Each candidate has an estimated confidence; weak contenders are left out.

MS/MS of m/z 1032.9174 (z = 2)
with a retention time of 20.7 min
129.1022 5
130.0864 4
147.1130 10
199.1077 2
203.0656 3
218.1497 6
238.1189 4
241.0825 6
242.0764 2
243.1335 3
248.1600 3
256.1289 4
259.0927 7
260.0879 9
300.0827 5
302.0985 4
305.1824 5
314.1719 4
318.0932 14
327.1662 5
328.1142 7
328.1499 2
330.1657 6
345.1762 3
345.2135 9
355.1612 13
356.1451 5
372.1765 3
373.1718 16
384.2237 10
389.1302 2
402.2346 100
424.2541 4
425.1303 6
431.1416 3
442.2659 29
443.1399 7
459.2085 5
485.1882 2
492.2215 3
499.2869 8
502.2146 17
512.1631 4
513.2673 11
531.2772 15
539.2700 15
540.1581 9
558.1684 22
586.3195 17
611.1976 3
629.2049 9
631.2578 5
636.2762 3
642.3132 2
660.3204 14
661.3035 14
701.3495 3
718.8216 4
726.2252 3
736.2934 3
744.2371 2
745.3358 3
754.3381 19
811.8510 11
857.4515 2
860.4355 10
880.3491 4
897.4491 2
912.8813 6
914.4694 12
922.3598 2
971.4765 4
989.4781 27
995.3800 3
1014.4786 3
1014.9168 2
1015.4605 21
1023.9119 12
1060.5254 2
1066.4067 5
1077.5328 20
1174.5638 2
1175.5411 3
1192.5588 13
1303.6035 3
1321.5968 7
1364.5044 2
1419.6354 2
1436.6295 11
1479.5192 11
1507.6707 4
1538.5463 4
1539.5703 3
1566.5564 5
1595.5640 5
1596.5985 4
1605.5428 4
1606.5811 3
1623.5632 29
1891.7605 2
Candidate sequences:
1) (-17.03)-QESDDADEDYGRDSGPPTK	0.99
Elemental formula: C83H121N23O39; Calculated mass: 2063.8192 Da; Share of listed intensity explained: 53%; Bonds covered: 17 of 18; Protein: Nuclear ubiquitous casein and cyclin-dependent kinase substrate 1 (NUCKS1, Q9H1E3); Taxon: Homo sapiens; Precursor neutral mass: 2063.820 Da
Fragment ions:
129.1022 → y(1)-H2O
130.0864 → y(1)-NH3
147.1130 → y(1)
199.1077 → int PT
203.0656 → int SD
241.0825 → b(2)
242.0764 → int DSG-H2O
248.1600 → y(2)
260.0879 → int DSG
300.0827 → int SDD-H2O
302.0985 → int DDA
318.0932 → int SDD
328.1142 → b(3)
345.2135 → y(3)
389.1302 → int SDDA
424.2541 → y(4)-H2O
425.1303 → b(4)-H2O
431.1416 → int DADE
442.2659 → y(4)
443.1399 → b(4)
492.2215 → int DYGR
499.2869 → y(5)
539.2700 → y(10)²⁺
540.1581 → b(5)-H2O
558.1684 → b(5)
586.3195 → y(6)
611.1976 → b(6)-H2O
629.2049 → b(6)
661.3035 → y(12)²⁺
701.3495 → y(7)
718.8216 → y(13)²⁺
726.2252 → b(7)-H2O
744.2371 → b(7)
745.3358 → y(14)-H2O²⁺
754.3381 → y(14)²⁺
811.8510 → y(15)²⁺
857.4515 → y(8)
897.4491 → y(9)-NH3
912.8813 → y(17)²⁺
914.4694 → y(9)
1023.9119 → p-H2O²⁺
1077.5328 → y(10)
1175.5411 → y(11)-NH3
1192.5588 → y(11)
1303.6035 → y(12)-H2O
1321.5968 → y(12)
1436.6295 → y(13)
1479.5192 → b(13)
1507.6707 → y(14)
1538.5463 → a(14)
1566.5564 → b(14)
1595.5640 → a(15)
1623.5632 → b(15)

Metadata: The origin of the sample is Homo sapiens. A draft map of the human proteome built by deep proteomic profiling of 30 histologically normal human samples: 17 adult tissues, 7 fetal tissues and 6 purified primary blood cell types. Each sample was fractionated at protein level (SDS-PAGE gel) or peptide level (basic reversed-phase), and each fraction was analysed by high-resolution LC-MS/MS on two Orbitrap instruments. Conditions of this sample: clinical group: histologically normal; time: adult; material: monocytes; extract: basic reversed-phase peptide fractionation; method: basic reversed-phase fractionation, LTQ Orbitrap Elite; fraction: 16. Method used for fragmentation: HCD.